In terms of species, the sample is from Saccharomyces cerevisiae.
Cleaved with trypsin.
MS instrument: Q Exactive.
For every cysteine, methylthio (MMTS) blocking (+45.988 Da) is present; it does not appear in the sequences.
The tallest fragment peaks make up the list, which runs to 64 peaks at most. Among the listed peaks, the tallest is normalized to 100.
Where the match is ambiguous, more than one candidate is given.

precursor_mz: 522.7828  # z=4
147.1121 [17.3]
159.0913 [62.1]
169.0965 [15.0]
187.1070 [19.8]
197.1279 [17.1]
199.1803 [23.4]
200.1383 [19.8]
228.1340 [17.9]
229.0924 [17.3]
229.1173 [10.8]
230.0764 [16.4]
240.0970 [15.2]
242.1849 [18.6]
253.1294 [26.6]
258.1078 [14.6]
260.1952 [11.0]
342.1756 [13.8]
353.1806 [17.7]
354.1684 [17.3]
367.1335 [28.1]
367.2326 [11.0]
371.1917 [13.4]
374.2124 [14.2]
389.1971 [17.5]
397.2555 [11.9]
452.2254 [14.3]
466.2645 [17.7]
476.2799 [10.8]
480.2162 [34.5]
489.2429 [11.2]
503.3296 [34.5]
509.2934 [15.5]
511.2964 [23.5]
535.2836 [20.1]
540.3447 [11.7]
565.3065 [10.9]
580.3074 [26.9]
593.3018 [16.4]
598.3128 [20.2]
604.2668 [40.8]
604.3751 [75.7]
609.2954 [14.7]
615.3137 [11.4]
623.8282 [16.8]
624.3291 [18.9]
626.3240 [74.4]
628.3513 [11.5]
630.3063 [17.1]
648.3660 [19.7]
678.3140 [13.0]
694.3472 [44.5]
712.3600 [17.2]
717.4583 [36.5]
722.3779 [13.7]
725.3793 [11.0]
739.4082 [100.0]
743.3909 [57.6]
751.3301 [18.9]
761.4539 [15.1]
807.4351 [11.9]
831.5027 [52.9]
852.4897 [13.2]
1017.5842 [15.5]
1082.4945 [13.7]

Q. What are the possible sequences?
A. IKIDGTDVNDWNLTSLRK [very strong]

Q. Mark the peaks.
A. 604.3751 (y5), 159.0913 (imm. W), 743.3909 (b7), 831.5027 (y7), 717.4583 (y6), 503.3296 (y4), 200.1383 (y3-NH3 2+), 624.3291 (y10 2+ 13C), 242.1849 (b2), 147.1121 (y1), 623.8282 (y10 2+), 1017.5842 (y8), 509.2934 (y8 2+), 615.3137 (y10-NH3 2+), 725.3793 (b7-H2O)

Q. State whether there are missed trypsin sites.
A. The number of missed sites is 2: after K2 and R17.